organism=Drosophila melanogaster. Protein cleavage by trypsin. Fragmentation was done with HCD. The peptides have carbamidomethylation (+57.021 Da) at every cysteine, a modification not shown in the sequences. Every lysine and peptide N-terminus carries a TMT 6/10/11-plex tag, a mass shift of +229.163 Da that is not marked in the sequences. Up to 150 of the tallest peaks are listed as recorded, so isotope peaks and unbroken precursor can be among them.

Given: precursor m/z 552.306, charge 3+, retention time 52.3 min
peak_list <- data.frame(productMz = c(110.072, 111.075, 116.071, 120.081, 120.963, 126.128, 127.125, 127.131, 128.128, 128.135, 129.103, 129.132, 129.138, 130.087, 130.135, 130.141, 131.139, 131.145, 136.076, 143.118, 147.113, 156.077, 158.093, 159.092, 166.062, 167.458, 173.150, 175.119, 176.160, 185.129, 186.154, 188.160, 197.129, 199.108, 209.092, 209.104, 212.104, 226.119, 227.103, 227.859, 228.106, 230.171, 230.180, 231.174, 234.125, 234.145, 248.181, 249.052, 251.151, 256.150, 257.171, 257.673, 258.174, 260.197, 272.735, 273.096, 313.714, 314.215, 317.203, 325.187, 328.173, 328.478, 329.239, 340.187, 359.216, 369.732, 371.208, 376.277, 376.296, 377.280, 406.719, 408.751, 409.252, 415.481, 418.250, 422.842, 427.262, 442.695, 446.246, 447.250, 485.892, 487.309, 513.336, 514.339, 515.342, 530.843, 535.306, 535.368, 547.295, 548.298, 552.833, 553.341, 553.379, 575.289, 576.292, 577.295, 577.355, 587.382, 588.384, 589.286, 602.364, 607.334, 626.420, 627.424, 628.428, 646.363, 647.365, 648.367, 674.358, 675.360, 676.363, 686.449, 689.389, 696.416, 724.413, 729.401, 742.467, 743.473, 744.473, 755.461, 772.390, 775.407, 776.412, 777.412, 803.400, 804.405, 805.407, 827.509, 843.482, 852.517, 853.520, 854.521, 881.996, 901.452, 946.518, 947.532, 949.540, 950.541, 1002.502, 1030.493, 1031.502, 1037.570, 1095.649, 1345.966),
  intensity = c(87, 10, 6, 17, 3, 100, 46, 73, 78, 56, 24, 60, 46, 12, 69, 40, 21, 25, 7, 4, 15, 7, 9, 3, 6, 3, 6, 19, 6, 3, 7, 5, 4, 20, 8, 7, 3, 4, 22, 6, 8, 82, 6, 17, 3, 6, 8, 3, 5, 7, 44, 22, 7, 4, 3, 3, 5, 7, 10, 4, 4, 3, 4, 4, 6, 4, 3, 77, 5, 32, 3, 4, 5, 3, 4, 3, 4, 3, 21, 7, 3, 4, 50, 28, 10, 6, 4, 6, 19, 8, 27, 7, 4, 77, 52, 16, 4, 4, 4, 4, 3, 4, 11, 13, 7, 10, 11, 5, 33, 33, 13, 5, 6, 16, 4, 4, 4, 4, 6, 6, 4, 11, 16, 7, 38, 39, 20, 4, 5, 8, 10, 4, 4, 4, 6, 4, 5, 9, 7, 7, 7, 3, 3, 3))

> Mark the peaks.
[(376.277, "y_1 +K"), (513.336, "y_2 +H"), (257.171, "y_2++"), (626.420, "y_3 +L"), (313.714, "y_3++"), (755.461, "y_4 +E"), (852.517, "y_5 +P"), (317.203, "b_1 +S"), (446.246, "b_2 +E"), (575.289, "b_3 +E"), (674.358, "b_4 +V"), (803.400, "b_5 +E"), (418.250, "a_2"), (547.295, "a_3"), (646.363, "a_4"), (775.407, "a_5"), (199.108, "int(EP-CO)"), (209.092, "int(EP-H2O)"), (227.103, "int(EP)"), (251.151, "int(LH)"), (340.187, "int(PEL)"), (110.072, "imm(H)"), (230.171, "tag ion"), (126.128, "tag reporter"), (127.125, "tag reporter"), (127.131, "tag reporter"), (128.128, "tag reporter"), (128.135, "tag reporter"), (129.132, "tag reporter"), (129.138, "tag reporter"), (130.135, "tag reporter"), (130.141, "tag reporter"), (131.139, "tag reporter"), (131.145, "tag reporter"), (111.075, "imm(H) M+1"), (228.106, "int(EP) M+1"), (231.174, "tag ion M+1"), (257.673, "y_2++ M+1"), (258.174, "y_2++ M+2"), (377.280, "y_1 M+1"), (447.250, "b_2 M+1"), (514.339, "y_2 M+1"), (515.342, "y_2 M+2"), (548.298, "a_3 M+1"), (576.292, "b_3 M+1"), (577.295, "b_3 M+2"), (804.405, "b_5 M+1"), (805.407, "b_5 M+2")]

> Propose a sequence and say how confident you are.
#1 SEEVEPELHK 99%

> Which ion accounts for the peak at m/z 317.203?
The identity of the m/z 317.203 peak is b_1: the first residue (S), charge 1+.